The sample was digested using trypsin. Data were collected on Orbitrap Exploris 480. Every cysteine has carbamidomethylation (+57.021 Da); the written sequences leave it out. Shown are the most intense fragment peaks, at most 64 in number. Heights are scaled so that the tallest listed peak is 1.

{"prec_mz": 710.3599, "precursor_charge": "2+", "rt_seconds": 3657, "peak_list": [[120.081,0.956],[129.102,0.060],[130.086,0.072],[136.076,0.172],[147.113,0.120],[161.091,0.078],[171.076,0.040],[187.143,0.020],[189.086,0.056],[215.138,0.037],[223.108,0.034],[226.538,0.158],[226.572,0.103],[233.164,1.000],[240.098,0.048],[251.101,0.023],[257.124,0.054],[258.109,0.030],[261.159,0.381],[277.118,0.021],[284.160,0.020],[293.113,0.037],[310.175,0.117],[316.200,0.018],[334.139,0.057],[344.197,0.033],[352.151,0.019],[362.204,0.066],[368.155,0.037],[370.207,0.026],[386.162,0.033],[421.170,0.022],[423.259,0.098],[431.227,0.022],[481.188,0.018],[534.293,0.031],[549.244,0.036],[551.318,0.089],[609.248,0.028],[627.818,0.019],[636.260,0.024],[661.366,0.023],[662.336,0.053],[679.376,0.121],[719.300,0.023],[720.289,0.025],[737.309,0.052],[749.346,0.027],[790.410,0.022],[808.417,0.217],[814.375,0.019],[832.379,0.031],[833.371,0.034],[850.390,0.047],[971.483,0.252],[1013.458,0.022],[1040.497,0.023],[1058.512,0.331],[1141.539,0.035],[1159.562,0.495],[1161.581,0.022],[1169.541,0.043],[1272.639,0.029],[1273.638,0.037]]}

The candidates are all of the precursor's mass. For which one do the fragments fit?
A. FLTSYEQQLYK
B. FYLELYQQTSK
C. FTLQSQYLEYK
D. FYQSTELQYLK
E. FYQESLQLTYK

A

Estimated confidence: 0.99
Assigned peaks:
m/z 147.11: y1
m/z 310.18: y2
m/z 423.26: y3
m/z 551.32: y4
m/z 679.38: y5
m/z 808.42: y6
m/z 971.48: y7
m/z 1058.51: y8
m/z 1159.56: y9
m/z 1272.64: y10
m/z 261.16: b2
m/z 362.20: b3
m/z 129.10: y1-H2O
m/z 130.09: y1-NH3
m/z 534.29: y4-NH3
m/z 790.41: y6-H2O
m/z 1040.50: y8-H2O
m/z 627.82: y10-H2O++
m/z 344.20: b3-H2O
m/z 431.23: b4-H2O
m/z 233.16: a2
m/z 161.09: int TS-CO
m/z 171.08: int TS-H2O
m/z 187.14: int LT-CO
m/z 189.09: int TS
m/z 215.14: int LT
m/z 223.11: int SY-CO
m/z 240.10: int EQ-H2O
m/z 251.10: int SY
m/z 257.12: int QQ
m/z 258.11: int EQ
m/z 293.11: int YE
m/z 334.14: int TSY-H2O
m/z 352.15: int TSY
m/z 370.21: int QQL
m/z 421.17: int YEQ
m/z 481.19: int TSYE
m/z 120.08: imm F
m/z 136.08: imm Y
m/z 1273.64: y10 iso1